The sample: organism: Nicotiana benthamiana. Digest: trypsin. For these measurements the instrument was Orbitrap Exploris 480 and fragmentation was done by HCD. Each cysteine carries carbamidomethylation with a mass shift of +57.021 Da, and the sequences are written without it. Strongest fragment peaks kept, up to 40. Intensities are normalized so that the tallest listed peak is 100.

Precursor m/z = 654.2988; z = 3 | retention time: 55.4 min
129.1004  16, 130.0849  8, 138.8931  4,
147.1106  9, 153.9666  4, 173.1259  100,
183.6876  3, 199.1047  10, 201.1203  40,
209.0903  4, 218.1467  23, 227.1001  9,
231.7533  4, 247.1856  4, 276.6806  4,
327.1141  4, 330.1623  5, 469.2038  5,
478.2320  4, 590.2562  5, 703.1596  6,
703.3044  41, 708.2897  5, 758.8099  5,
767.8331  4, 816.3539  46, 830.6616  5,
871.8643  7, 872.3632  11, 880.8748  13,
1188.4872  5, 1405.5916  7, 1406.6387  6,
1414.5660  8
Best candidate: TVEPEPEDRAETEMEAK - 90%
Backbone bonds with an ion: 8 of 16
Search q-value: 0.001
Order not fixed by the main ion series: T1-V2, P6-E7, D8-E13, M14-E15
Assignments:
m/z 147.11: y1
m/z 218.15: y2
m/z 478.23: y4
m/z 590.26: y10(2+)
m/z 1405.59: y12
m/z 703.30: y12(2+)
m/z 767.83: y13(2+)
m/z 816.35: y14(2+)
m/z 880.87: y15(2+)
m/z 201.12: b2
m/z 330.16: b3
m/z 872.36: b15(2+)
m/z 129.10: y1-H2O
m/z 130.08: y1-NH3
m/z 871.86: y15-H2O(2+)
m/z 173.13: a2
m/z 199.10: internal EP-CO
m/z 209.09: internal EP-H2O
m/z 227.10: internal EP